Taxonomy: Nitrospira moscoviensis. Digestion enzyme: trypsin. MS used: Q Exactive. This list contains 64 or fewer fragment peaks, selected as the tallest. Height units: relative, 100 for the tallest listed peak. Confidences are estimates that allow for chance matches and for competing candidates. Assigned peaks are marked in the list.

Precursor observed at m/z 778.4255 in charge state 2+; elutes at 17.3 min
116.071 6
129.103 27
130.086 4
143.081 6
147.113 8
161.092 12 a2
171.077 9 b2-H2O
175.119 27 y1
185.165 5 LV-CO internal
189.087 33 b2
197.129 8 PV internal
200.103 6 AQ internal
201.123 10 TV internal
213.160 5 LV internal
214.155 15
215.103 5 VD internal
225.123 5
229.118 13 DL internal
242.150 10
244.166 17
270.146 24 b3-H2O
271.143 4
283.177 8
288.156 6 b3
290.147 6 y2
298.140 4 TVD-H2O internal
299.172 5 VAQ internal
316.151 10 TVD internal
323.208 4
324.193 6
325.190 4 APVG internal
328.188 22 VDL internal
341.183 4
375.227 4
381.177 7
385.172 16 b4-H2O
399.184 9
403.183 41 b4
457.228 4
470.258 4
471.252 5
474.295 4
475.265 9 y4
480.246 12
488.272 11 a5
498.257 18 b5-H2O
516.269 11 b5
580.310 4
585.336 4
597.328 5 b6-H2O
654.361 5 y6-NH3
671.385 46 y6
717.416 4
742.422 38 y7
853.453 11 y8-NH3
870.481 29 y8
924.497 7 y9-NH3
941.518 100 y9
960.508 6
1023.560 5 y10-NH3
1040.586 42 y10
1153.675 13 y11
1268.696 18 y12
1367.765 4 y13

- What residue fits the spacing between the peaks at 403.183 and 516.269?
  The distance between the peaks is 113.086, which fits the residue mass of leucine or isoleucine (L/I), 113.084.

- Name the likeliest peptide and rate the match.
  STVDLVAQAPVGKDR (firm)
Apparently also in the isolation window: QIVANAGGEGSVVVEK (2+, m/z 778.92): 147.113 -> y1, 242.150 -> b2, 375.227 -> y3, 474.295 -> y4, 717.416 -> y7, 960.508 -> y10